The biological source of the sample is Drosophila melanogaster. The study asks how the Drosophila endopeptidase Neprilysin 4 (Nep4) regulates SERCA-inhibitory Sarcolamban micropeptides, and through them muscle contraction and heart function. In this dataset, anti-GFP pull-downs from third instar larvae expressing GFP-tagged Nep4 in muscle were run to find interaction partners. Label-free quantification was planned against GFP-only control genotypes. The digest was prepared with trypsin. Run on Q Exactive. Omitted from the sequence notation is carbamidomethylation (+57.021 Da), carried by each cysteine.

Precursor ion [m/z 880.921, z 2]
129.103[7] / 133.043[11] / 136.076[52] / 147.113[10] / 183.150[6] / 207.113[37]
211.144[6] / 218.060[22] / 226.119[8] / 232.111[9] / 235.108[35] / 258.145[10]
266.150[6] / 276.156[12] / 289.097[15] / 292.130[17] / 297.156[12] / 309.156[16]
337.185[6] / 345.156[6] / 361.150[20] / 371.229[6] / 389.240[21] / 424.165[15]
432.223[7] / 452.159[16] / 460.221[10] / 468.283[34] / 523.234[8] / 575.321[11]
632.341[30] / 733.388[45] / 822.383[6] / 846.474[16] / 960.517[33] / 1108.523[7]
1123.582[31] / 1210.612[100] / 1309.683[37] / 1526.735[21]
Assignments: y1 +K = 147.113; y2 +E = 276.156; y3 +L = 389.240; y4 +W = 575.321; y5 +G = 632.341; y6 +T = 733.388; y7 +I = 846.474; y8 +N = 960.517; y9 +Y = 1123.582; y10 +S = 1210.612; y11 +V = 1309.683; y13 +GC = 1526.735; b2 +YA = 235.108; b3 +G = 292.130; b4 +C = 452.159; y1-H2O = 129.103; y2-H2O = 258.145; y3-H2O = 371.229; a2 = 207.113; a4 = 424.165; int. GC = 218.060; int. AGC = 289.097; int. TGW = 345.156; imm. C(cam) = 133.043; imm. Y = 136.076
ID: YAGCVSYNITGWLEK, probability 0.99
Theoretical neutral mass: 1759.8240 Da
Matched intensity: 79%
Termini: one end was not made by the enzyme
Residues whose order the peaks leave open: Y1-A2